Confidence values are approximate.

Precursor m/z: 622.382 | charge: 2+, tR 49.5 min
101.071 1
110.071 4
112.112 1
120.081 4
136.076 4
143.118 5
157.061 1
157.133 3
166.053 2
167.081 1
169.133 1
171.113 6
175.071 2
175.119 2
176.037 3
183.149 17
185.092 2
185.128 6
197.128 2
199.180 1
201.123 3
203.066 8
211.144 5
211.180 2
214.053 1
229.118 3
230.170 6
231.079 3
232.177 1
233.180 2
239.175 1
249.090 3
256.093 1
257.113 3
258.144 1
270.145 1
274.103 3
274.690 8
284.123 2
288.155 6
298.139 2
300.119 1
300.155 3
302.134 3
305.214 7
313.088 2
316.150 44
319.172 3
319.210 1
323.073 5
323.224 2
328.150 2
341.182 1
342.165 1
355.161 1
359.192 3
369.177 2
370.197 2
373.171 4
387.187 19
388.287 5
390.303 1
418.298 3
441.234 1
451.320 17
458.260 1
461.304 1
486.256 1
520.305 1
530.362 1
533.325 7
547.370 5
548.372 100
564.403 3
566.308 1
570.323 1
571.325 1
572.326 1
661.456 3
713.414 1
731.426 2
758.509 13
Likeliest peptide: SDIAVPIPK(tmtpro), near certain, 99%
Modified residues: a TMTpro tag on K9 | Elemental formula: C51[13C]7H99N11[15N]2O16 | Calculated mass: 1242.7508 Da | Share of listed intensity explained: 68% | Backbone bonds with an ion: 7 of 8 | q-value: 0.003 | Stretches of unproven order: S1-D2
Fragment assignments: y1 +K(tmtpro) (451.320); y2 +P (548.372); y3 +I (661.456); y4 +P (758.509); b2 +SD (203.066); b3 +I (316.150); b4 +A (387.187); b5 +V (486.256); y2-H2O (530.362); b3-H2O (298.139); b4-H2O (369.177); a2 (175.071); a3 (288.155); a4 (359.192); a5 (458.260); internal AV-CO (143.118); internal IA-CO (157.133); internal VP-CO (169.133); internal AV (171.113); internal PI-CO (183.149); internal IA (185.128); internal VP (197.128); internal DI-CO (201.123); internal PI (211.144); internal DI (229.118); internal DIA (300.155); tag ion (305.214)

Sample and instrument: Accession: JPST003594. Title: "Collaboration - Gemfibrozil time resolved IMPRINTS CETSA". The sample was sourced from Homo sapiens. Sample conditions: strain: PC3; fraction: 5. The digest was prepared with trypsin. For these measurements the instrument was Q Exactive and fragmentation was done by HCD.